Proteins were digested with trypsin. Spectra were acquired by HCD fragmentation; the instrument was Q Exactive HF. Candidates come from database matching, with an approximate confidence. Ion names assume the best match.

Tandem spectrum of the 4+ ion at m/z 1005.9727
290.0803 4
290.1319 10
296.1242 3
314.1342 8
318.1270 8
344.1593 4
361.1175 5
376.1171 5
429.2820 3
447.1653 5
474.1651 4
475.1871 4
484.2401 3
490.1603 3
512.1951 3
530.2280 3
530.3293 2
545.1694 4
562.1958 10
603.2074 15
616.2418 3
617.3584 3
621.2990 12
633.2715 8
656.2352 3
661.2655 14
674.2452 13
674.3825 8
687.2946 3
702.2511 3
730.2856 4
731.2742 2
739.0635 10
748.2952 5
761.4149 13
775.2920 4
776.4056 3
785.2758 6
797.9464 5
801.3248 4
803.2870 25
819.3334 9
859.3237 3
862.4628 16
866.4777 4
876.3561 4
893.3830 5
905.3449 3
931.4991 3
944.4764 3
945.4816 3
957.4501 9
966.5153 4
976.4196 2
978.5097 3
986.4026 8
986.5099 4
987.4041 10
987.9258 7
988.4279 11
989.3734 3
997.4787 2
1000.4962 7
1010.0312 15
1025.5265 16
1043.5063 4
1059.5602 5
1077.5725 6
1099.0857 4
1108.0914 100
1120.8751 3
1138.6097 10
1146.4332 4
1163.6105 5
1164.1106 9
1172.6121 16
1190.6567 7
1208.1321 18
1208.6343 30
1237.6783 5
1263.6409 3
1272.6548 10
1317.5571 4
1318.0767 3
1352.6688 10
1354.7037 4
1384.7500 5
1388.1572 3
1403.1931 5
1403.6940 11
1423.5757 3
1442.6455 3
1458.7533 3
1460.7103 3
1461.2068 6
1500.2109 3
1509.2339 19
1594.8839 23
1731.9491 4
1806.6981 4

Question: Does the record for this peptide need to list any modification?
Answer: Yes, modified as follows: carbamidomethylation on C13.

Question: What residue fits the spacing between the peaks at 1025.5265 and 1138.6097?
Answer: Observed difference: 113.0832. Matching residue: leucine or isoleucine (L/I). Residue mass: 113.0841.

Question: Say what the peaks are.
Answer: 429.28 y4, 530.33 y5, 617.36 y6, 674.38 y7, 761.41 y8, 862.46 y9, 1025.53 y10, 1138.61 y11, 1237.68 y12, 1384.75 y13, 1594.88 y15, 797.95 y15++, 1731.95 y16, 866.48 y16++, 966.52 y18++, 1010.03 y19++, 1059.56 y20++, 1108.09 y21++, 739.06 y21+++, 1172.61 y22++, 1208.13 y23++, 1272.65 y24++, 1352.67 y25++, 1403.19 y26++, 1460.71 y27++, 1509.23 y28++, 1120.88 y32+++, 318.13 b2, 447.17 b3, 562.20 b4, 661.27 b5, 748.30 b6, 819.33 b7, 876.36 b8, 1806.70 b16, 1099.09 y21-H2O++, 1163.61 y22-H2O++, 1263.64 y24-H2O++, 730.29 b6-H2O, 801.32 b7-H2O, 986.40 b9-H2O, 290.13 a2, 633.27 a5, 290.08 internal C[Carbamidomethyl]E, 296.12 internal PDT-H2O, 314.13 internal PDT, 344.16 internal SAGQ, 361.12 internal C[Carbamidomethyl]EA, 376.12 internal MED, 474.17 internal PDTC[Carbamidomethyl], 475.19 internal MEDV, 484.24 internal PVSAE, 490.16 internal C[Carbamidomethyl]EAE, 603.21 internal PDTC[Carbamidomethyl]E, 621.30 internal PVSAEH, 674.25 internal PDTC[Carbamidomethyl]EA, 987.40 b9-H2O isotope, 1164.11 y22-H2O++ isotope, 1208.63 y23++ isotope, 1403.69 y26++ isotope, 1461.21 y27++ isotope

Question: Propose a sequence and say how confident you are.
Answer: WMEDVSAGQPDTC[Carbamidomethyl]EAEPVSAEHPLFVLYTSGSTGKPK
Assignment confidence: confident

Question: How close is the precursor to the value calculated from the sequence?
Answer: Using the theoretical m/z of 1005.9712, one obtains an error of +1.5 ppm.